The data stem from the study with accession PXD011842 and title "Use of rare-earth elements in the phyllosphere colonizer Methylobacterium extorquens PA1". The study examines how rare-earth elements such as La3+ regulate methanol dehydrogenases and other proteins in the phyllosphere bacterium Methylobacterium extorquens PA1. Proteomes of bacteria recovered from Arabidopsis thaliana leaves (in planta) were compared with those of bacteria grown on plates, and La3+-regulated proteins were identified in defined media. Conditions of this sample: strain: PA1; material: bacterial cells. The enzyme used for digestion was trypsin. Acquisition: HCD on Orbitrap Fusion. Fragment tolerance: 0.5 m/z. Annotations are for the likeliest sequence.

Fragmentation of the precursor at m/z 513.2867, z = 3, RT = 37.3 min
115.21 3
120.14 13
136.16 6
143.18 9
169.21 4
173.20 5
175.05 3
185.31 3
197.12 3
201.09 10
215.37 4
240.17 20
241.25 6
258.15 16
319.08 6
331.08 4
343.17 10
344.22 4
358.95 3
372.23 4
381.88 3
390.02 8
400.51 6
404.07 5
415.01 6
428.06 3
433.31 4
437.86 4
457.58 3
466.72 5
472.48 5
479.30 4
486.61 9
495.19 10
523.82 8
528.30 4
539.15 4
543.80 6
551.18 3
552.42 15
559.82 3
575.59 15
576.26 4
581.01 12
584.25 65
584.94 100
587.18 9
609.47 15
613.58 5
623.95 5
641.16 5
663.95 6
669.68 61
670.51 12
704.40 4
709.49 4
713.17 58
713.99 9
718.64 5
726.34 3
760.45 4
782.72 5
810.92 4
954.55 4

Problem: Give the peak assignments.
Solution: [(175.05, "y(1) +R"), (319.08, "y(3) +GS"), (433.31, "y(4) +N"), (587.18, "y(6) +GP"), (372.23, "y(7)^2+ +R"), (486.61, "y(9)^2+ +VE"), (584.25, "y(11)^2+ +PV"), (669.68, "y(13)^2+ +GI"), (713.17, "y(14)^2+ +S"), (201.09, "b(2) +IS"), (258.15, "b(3) +G"), (240.17, "b(3)-18"), (343.17, "a(4)"), (575.59, "y(11)-18^2+ or y(11)-17^2+")]

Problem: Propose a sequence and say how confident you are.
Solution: ISGIPVVERGPNGSR 99%

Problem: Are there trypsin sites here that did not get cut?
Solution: 1 missed: after R9.

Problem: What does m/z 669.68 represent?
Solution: It is y(13)^2+ at m/z 669.68: the last 13 residues (GIPVVERGPNGSR), charge 2+.

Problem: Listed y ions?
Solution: y1, y3, y4, y6, y7, y9, y11, y13 and y14.

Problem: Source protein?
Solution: Inosine-5'-monophosphate dehydrogenase (guaB, A0A1S1P243), residues 122 to 136.